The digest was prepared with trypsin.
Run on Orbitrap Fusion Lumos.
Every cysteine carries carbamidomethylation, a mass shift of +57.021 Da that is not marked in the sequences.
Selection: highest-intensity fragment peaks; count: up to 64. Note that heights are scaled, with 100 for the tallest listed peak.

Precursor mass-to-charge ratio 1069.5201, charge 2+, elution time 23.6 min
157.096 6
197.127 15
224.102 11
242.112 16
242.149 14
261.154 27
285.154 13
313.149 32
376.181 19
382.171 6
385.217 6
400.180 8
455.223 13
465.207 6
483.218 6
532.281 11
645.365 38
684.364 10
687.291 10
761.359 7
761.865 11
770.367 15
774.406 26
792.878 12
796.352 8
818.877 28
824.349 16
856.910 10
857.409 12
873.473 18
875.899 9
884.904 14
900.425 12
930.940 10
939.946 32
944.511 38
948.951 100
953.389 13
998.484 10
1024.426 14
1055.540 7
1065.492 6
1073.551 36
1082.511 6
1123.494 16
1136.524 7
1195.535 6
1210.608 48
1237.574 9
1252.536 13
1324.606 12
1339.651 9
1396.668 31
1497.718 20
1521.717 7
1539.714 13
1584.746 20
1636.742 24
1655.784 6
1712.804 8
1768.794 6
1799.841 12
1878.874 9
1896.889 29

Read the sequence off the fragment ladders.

Precursor m/z = 1069.5201, charge = 2+, neutral mass = 2137.026 Da.

y ladder as read from the C-terminus, with water plus a proton (19.018) as the base:
y(n) 261.154: +242.136 = a gap consistent with E + L/I, or K + N
y(n) 376.181: +115.027 = D
y(n) 532.281: +156.100 = R
y(n) 645.365: +113.084 = L/I
y(n) 774.406: +129.041 = E
y(n) 873.473: +99.067 = V
y(n) 944.511: +71.038 = A
y(n) 1073.551: +129.040 = E
y(n) 1210.608: +137.057 = H
y(n) 1339.651: +129.043 = E
y(n) 1396.668: +57.017 = G
y(n) 1497.718: +101.050 = T
y(n) 1584.746: +87.028 = S
y(n) 1655.784: +71.038 = A
y(n) 1712.804: +57.020 = G
y(n) 1799.841: +87.037 = S
y(n) 1896.889: +97.048 = P
The last y ion falls 241.14 short of MH+, which corresponds to a gap consistent with L/I + Q

b ladder from the N-terminus, baseline proton = 1.007:
b(n) 242.149: +241.142 = a gap consistent with L/I + Q
b(n) 1065.492: +823.343 = unidentified residues

Partial sequence: [gap 241.142]PSGASTGEHEAVELRD[gap 242.136]. Read L as L or I.

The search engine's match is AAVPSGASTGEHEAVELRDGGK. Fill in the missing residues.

Gap 241.142 -> AAV (241.143)
Gap 242.136 -> GGK (242.138)
The whole peptide comes to 2137.040 Da, against 2137.026 measured.

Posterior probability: 99%
Annotation: 197.127 is internal VP; 224.102 is internal PSG-H2O; 242.112 is internal PSG; 242.149 is b3; 261.154 is y3; 313.149 is internal PSGA; 376.181 is y4; 385.217 is internal LRD; 400.180 is internal PSGAS; 532.281 is y5; 645.365 is y6; 774.406 is y7; 792.878 is y15++; 856.910 is y17++; 857.409 is y17++ 13C; 873.473 is y8; 900.425 is y18++; 930.940 is b19-NH3++; 939.946 is y19-H2O++; 944.511 is y9; 948.951 is y19++; 998.484 is y20++; 1055.540 is y10-H2O; 1065.492 is b12; 1073.551 is y10; 1210.608 is y11; 1339.651 is y12; 1396.668 is y13; 1497.718 is y14; 1584.746 is y15; 1655.784 is y16; 1712.804 is y17; 1799.841 is y18; 1878.874 is y19-H2O; 1896.889 is y19